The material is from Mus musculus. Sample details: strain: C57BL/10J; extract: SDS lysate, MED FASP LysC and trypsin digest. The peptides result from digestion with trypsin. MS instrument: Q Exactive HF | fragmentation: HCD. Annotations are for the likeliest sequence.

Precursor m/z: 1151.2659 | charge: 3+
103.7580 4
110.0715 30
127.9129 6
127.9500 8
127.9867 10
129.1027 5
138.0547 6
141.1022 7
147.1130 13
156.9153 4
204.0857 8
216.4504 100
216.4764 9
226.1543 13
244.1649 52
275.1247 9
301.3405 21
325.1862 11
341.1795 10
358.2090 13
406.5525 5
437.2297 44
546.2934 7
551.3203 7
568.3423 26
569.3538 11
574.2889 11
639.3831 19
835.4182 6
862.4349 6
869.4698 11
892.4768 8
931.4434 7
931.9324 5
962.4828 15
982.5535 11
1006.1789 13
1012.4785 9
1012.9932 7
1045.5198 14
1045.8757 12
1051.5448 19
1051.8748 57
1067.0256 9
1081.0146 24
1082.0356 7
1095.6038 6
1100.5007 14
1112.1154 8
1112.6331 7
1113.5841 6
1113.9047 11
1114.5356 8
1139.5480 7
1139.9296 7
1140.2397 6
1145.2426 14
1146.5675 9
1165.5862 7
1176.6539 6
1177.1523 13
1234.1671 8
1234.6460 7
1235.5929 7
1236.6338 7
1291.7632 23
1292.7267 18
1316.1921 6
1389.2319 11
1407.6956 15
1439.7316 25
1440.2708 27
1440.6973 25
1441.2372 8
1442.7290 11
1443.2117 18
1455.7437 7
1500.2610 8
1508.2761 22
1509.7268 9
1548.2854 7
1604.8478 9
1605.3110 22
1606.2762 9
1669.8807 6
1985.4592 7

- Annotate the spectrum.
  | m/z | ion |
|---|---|
| 1051.8748 | y27+++ isotope |
| 244.1649 | y2 |
| 437.2297 | b3 |
| 110.0715 | imm. H |
| 568.3423 | y5 |
| 1439.7316 | y25++ |
| 1081.0146 | b17++ |
| 1291.7632 | y12 |
| 1508.2761 | y26++ |
| 1051.5448 | y27+++ |
| 639.3831 | y6 |
| 1145.2426 | prec-H2O+++ |
| 1100.5007 | b8 |
| 358.2090 | y3 |
| 1177.1523 | y21++ isotope |
| 226.1543 | y2-H2O |
| 147.1130 | y1 |
| 574.2889 | b4 |
| 1442.7290 | b24++ |
| 325.1862 | internal PLN |
| 982.5535 | y9 |
| 869.4698 | y8 |
| 1389.2319 | y24++ |
| 341.1795 | y3-NH3 |
| 1012.4785 | b16++ |
| 1112.1154 | y20++ |
| 892.4768 | y16++ |
| 1234.1671 | y22++ |
| 546.2934 | a4 |
| 551.3203 | y5-NH3 |
| 1176.6539 | y21++ |
| 1669.8807 | y28++ |
| 129.1027 | y1-H2O |

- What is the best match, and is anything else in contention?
  - IWHHTFYN[Deamidated]ELRVAPEEHPVLLTEAPLNPK [confident]